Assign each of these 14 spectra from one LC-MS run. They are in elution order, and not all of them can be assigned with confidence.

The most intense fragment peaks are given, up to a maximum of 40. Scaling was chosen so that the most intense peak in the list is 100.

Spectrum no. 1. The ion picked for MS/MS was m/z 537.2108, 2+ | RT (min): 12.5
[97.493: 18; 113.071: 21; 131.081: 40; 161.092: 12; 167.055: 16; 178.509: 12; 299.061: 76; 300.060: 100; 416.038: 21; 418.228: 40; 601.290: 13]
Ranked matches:
- ASTDNS(ph)PSSK (50%)
Assignments:
a2: 131.081
y4: 418.228
y6-H3PO4: 601.290

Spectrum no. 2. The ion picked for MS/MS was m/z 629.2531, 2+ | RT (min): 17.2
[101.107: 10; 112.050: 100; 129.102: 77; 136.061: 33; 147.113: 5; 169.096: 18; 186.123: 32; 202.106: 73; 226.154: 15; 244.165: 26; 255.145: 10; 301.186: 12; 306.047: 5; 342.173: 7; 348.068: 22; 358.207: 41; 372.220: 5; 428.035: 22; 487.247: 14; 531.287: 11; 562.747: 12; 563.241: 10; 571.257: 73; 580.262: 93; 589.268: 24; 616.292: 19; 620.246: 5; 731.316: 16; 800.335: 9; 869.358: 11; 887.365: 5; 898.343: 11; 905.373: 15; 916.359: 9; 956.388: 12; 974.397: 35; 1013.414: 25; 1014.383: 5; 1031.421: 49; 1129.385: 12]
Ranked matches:
- KGSSS(ph)DEEGGPK (50%)
- KGS(ph)SSDEEGGPK (35%)
- KGSS(ph)SDEEGGPK (15%)
Assignments (first sequence):
a1: 101.107
y1-H2O: 129.102
y1: 147.113
b2-NH3: 169.096
b2: 186.123
y2-H2O: 226.154
y2: 244.165
b3-H2O: 255.145
y3: 301.186
b4-H2O: 342.173
y4: 358.207
y5: 487.247
precursor-H3PO4++: 580.262
y6: 616.292
precursor-H2O++: 620.246
y7: 731.316
y8-H3PO4: 800.335
y9-H3PO4: 887.365
b10-H3PO4: 916.359
y10-H3PO4: 974.397
b11-H3PO4: 1013.414
y11-H3PO4: 1031.421
y11: 1129.385

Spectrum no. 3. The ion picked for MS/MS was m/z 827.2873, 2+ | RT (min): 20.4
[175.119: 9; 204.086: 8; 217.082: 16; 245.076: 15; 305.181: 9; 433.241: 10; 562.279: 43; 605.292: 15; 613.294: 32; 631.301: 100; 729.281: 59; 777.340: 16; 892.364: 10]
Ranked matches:
- DEDDDDGDGDGDGATGK (90%)
Assignments:
a2: 217.082
b2: 245.076
y3: 305.181
y5: 433.241
y7: 605.292
y9: 777.340
y10: 892.364

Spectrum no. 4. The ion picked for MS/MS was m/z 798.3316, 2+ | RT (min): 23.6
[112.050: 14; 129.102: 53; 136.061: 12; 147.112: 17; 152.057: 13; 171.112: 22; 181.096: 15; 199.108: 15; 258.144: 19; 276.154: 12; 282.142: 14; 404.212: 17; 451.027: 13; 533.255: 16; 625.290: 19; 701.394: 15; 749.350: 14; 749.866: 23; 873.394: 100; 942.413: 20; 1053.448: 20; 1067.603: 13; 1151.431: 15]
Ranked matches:
- PTTQQS(ph)PQDEQEK (98%)
Assignments:
y1-H2O: 129.102
y1: 147.112
a2: 171.112
b2-H2O: 181.096
b2: 199.108
y2-H2O: 258.144
y2: 276.154
b3-H2O: 282.142
y3: 404.212
y4: 533.255
b6-H3PO4: 625.290
precursor-H3PO4++: 749.350
y7: 873.394
y8-H3PO4: 942.413
y9-NH3: 1151.431

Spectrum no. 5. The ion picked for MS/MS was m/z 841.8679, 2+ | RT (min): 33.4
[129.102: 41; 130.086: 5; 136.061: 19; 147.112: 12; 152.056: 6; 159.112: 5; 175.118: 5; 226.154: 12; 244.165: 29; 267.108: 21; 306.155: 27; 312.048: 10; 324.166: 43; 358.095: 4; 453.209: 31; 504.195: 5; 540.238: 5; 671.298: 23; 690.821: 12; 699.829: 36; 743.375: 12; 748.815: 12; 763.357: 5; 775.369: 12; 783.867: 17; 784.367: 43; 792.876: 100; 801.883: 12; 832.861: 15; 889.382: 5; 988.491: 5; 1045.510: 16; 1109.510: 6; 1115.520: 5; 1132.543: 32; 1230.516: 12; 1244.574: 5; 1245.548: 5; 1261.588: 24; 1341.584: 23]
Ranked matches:
- SVHESGQNNRYS(ph)PK (99%)
Assignments:
y1-H2O: 129.102
y1-NH3: 130.086
y1: 147.112
a2: 159.112
y2-H2O: 226.154
y2: 244.165
int(HE): 267.108
b3-H2O: 306.155
b3: 324.166
b4: 453.209
b5: 540.238
b12-H3PO4++: 671.298
y12-H3PO4++: 699.829
y12++: 748.815
precursor-H3PO4++: 792.876
precursor-H2O++: 832.861
y8-H3PO4: 988.491
y9-H3PO4: 1045.510
b10: 1109.510
y10-H3PO4: 1132.543
y10: 1230.516
y11-H3PO4: 1261.588
b12-H3PO4: 1341.584

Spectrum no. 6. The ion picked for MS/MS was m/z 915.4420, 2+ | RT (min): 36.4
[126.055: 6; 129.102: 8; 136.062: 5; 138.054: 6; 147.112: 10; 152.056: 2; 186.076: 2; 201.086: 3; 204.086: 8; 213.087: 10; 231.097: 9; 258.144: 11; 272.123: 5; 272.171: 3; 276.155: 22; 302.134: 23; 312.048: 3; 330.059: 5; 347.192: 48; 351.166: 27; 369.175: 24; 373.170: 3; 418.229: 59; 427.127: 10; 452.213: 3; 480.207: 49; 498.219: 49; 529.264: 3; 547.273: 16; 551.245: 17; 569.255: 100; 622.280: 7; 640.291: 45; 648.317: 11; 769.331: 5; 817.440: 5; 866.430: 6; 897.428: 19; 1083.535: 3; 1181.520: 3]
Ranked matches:
- KGFS(ph)IAREGGVTEAAEK (90%)
Assignments:
y1-H2O: 129.102
y1: 147.112
y2-H2O: 258.144
int(EAA): 272.123
y2: 276.155
int(TEA): 302.134
y3: 347.192
int(TEAA): 373.170
y4: 418.229
y5-H2O: 529.264
y5: 547.273
y6: 648.317

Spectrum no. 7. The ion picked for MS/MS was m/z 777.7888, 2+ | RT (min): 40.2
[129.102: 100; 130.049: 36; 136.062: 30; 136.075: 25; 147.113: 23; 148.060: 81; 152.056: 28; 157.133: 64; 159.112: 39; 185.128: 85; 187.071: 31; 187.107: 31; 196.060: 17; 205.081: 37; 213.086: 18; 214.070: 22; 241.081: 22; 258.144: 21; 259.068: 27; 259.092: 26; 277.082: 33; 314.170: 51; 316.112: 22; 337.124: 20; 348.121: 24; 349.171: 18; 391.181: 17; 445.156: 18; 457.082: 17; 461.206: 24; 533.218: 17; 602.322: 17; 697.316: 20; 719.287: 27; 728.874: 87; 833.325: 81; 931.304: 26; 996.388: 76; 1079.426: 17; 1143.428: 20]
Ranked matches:
- LAEM(ox)YGGGES(ph)DKDS (95%)
Assignments:
imm(Y): 136.075
a2: 157.133
b2: 185.128
b3: 314.170
int(AEM(ox)): 348.121
y3: 349.171
b4: 461.206
y5-H3PO4: 533.218
y7-H3PO4: 719.287
y9-H3PO4: 833.325
y9: 931.304
y10-H3PO4: 996.388
y11-H3PO4: 1143.428

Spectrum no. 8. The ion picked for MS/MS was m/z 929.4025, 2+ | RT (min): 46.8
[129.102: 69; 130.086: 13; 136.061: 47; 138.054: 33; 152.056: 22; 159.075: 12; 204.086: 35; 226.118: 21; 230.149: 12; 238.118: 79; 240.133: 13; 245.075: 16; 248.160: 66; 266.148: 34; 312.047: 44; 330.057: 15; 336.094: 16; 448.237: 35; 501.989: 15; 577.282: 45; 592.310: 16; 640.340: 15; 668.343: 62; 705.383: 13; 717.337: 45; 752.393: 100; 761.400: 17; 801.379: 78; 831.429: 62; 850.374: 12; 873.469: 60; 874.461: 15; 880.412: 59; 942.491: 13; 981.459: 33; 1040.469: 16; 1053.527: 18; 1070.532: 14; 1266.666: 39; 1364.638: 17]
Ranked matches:
- SAPAS(ph)PVQS(ph)PAKEAETK (99%)
Assignments:
y1-H2O: 129.102
y1-NH3: 130.086
b2: 159.075
y2-H2O: 230.149
b3-H2O: 238.118
int(APA): 240.133
y2: 248.160
int(PAS(ph)): 336.094
y4: 448.237
y5: 577.282
b7-H3PO4: 592.310
y6: 705.383
y13-H3PO4++: 717.337
y15-H3PO4++: 801.379
y15++: 850.374
y8: 873.469
precursor-H3PO4++: 880.412
y9-H3PO4: 942.491
y9: 1040.469
y10-H3PO4: 1070.532
y12-H3PO4: 1266.666
y12: 1364.638

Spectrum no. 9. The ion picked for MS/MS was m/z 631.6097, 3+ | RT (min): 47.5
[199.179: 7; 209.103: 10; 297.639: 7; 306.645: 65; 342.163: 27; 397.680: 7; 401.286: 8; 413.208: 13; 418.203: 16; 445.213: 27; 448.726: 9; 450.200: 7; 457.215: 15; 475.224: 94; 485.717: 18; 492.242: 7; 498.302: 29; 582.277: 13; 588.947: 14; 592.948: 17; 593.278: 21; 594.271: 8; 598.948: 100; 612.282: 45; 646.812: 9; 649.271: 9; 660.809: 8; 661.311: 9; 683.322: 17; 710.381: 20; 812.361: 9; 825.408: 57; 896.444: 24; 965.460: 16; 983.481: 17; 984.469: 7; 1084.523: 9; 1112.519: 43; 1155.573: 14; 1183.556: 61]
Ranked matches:
- LLRDPDDASEAHGSSS(ph)R (35%)
- LLRDPDDASEAHGSS(ph)SR (30%)
- LLRDPDDASEAHGS(ph)SSR (30%)
Assignments (first sequence):
a2: 199.179
int(AH): 209.103
y6-H3PO4++: 306.645
y7-H3PO4++: 342.163
b7++: 413.208
y4-H3PO4: 418.203
b8++: 448.726
y9-H3PO4++: 450.200
y5-H3PO4: 475.224
y10-H3PO4++: 485.717
b9++: 492.242
b4: 498.302
precursor-H3PO4+++: 598.948
y6-H3PO4: 612.282
y13-H3PO4++: 649.271
b12++: 660.809
b12++ M+1: 661.311
y7-H3PO4: 683.322
b6: 710.381
y8-H3PO4: 812.361
b7: 825.408
b8: 896.444
b9-H2O: 965.460
b9: 983.481
a10: 1084.523
b10: 1112.519
b11: 1183.556

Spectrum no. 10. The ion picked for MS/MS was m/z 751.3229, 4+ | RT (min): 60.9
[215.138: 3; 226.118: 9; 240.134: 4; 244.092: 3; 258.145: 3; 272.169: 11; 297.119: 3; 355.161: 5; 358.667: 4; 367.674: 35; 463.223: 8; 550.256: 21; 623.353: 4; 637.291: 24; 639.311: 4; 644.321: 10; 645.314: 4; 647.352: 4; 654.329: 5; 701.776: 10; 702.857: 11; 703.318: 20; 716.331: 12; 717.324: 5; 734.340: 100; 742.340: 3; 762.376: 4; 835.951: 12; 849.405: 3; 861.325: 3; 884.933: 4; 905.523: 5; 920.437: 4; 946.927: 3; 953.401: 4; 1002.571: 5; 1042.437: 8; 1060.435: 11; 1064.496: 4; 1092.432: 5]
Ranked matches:
- EDKSPSEESAPTTS(ph)PESVSGSVPSSGSSGR (40%)
- EDKSPSEESAPTTSPES(ph)VSGSVPSSGSSGR (10%)
- EDKSPSEESAPTT(ph)SPESVSGSVPSSGSSGR (5%)
Assignments (first sequence):
b3-H2O: 355.161
y8-H2O++: 358.667
y8++: 367.674
y5: 463.223
y6: 550.256
y7: 637.291
y8-H2O: 716.331
y8-NH3: 717.324
y8: 734.340
y10: 920.437
b10-H2O: 1042.437
b10: 1060.435
y12: 1064.496

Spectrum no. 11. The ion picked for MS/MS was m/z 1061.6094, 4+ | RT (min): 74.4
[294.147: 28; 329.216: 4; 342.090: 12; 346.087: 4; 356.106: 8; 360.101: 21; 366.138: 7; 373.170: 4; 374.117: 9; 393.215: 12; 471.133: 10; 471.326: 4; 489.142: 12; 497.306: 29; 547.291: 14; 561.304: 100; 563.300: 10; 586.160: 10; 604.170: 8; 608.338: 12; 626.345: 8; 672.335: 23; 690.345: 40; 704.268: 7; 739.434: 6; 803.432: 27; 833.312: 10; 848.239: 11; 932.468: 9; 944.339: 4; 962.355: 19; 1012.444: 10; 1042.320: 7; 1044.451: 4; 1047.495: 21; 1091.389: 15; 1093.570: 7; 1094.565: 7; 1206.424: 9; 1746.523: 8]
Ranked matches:
- KEDSDEEEEDDS(ph)EEDDEDDEDEDEDEDEIEPAVM(ox)K (90%)
Assignments:
y2: 294.147
y3-CH4SO: 329.216
int(EDD-H2O): 342.090
int(DEE-H2O): 356.106
int(EDD): 360.101
b3: 373.170
int(DEE): 374.117
y3: 393.215
int(EEDD): 489.142
y5-CH4SO: 497.306
y5: 561.304
y6-CH4SO: 626.345
y6-H2O: 672.335
y6: 690.345
b6: 704.268
y7-CH4SO: 739.434
y7: 803.432
b7: 833.312
y8: 932.468
b8-H2O: 944.339
b8: 962.355
y9: 1047.495
b9: 1091.389
b10: 1206.424
b14: 1746.523

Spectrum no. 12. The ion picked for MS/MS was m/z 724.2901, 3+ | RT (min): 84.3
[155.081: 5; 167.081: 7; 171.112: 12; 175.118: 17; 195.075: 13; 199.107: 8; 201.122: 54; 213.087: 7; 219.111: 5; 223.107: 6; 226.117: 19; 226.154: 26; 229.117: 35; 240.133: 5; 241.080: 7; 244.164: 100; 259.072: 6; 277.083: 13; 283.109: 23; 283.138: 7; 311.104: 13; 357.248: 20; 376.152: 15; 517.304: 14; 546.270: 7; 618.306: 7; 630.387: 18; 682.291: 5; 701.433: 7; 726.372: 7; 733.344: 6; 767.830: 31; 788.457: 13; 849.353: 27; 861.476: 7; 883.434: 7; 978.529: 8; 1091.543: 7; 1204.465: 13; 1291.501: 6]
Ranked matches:
- VEM(ox)YS(ph)GSDDDDDFNKLPK (45%)
- VEM(ox)YSGS(ph)DDDDDFNKLPK (40%)
Assignments (first sequence):
a2: 201.122
y2-H2O: 226.154
b2: 229.117
y2: 244.164
int(EM(ox)-H2O): 259.072
int(EM(ox)): 277.083
int(M(ox)Y-CO): 283.109
int(M(ox)Y): 311.104
y3: 357.248
b3: 376.152
y9++: 546.270
y14-H3PO4++: 767.830
y7: 861.476

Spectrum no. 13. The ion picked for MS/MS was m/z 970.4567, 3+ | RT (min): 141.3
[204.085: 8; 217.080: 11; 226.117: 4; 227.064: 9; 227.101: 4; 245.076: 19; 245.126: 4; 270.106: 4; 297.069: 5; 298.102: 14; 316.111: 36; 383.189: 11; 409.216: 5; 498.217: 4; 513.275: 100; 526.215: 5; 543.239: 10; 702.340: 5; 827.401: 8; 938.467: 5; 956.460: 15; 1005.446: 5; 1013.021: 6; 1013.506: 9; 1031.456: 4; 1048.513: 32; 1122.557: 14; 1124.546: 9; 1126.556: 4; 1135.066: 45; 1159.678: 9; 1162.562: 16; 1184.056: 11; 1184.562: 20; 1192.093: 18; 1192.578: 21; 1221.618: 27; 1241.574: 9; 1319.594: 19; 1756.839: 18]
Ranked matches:
- EDALNPFLFQGSRDPPSLSSAS(ph)PPGSR (40%)
- EDALNPFLFQGSRDPPSLS(ph)SASPPGSR (25%)
- EDALNPFLFQGSRDPPSLSS(ph)ASPPGSR (25%)
Assignments (first sequence):
a2: 217.080
b2-H2O: 227.064
b2: 245.076
y2-NH3: 245.126
b3-H2O: 298.102
b3: 316.111
y5: 513.275
b5-NH3: 526.215
b5: 543.239
y9-H3PO4: 827.401
y19-H3PO4++: 956.460
y19++: 1005.446
y22-H3PO4++: 1135.066
y22++: 1184.056
y22++ M+1: 1184.562
y23-H3PO4++: 1192.093
y13-H3PO4: 1221.618
y13: 1319.594

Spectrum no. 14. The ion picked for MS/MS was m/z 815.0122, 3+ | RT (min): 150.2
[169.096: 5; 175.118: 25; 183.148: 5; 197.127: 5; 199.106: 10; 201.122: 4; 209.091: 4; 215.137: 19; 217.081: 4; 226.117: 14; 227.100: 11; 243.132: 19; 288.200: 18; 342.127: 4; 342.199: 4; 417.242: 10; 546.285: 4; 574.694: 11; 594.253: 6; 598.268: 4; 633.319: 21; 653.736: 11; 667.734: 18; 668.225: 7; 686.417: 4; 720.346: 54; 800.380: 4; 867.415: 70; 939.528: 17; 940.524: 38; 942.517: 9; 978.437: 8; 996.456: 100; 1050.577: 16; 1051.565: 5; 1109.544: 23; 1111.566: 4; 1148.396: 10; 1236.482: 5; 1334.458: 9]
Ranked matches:
- SDKGHS(ph)PEDDWIEFSSEEIR (75%)
- S(ph)DKGHSPEDDWIEFSSEEIR (10%)
Assignments (first sequence):
y1: 175.118
int(PE-CO): 199.106
int(PE-H2O): 209.091
int(IE-CO): 215.137
int(SE): 217.081
int(PE): 227.100
int(IE): 243.132
y2: 288.200
int(PED): 342.127
y3: 417.242
y4: 546.285
b10++: 574.694
b6-H3PO4: 594.253
y5: 633.319
b11++: 667.734
y6: 720.346
y7: 867.415
y8-H2O: 978.437
y8: 996.456
y9: 1109.544
b11-H3PO4: 1236.482
b11: 1334.458

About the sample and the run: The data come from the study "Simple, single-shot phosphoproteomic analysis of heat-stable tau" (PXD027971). The study's record names Macaca mulatta and Rattus norvegicus. Sample details: material: dorsolateral prefrontal cortex; time: 19.5 years of age; age group: aged, low tau phosphorylation; extract: heat-stable fraction, TiO2 phosphopeptide enrichment. The sample was digested using trypsin. The instrument in this experiment was Q Exactive.